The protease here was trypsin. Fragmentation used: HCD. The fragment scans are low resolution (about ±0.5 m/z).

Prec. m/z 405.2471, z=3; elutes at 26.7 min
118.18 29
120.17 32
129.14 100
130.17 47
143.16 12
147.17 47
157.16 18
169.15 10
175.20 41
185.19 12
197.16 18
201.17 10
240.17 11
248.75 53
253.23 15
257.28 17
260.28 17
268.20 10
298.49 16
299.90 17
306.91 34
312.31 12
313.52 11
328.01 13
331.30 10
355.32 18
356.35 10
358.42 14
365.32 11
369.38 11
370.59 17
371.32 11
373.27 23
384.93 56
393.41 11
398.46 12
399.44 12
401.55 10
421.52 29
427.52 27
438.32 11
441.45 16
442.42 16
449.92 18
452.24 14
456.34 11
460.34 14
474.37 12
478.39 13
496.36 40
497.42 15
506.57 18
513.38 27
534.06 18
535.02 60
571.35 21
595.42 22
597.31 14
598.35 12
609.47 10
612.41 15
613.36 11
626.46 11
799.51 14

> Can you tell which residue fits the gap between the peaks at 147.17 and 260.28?
The difference is 113.11, which corresponds to leucine or isoleucine (L/I), residue mass 113.08.

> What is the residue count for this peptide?
Residues: 10.

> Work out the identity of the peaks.
129.14 y1-18
143.16 b2^2
147.17 y1
257.28 a2 or b4^2
260.28 y2
268.20 b2-17
331.30 y3
398.46 b3
399.44 precursor-18^3
460.34 y4
496.36 b4-17
497.42 b4-17 iso1
513.38 b4
626.46 b5

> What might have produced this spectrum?
KRLDIQEALK
Confidence: highly likely, 90%

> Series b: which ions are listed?
b2, b3, b4 and b5.

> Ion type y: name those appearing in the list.
y1, y2, y3 and y4.

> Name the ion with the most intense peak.
The m/z 129.14 peak is y1-18, meaning the last residue (K), charge 1+ after loss of water.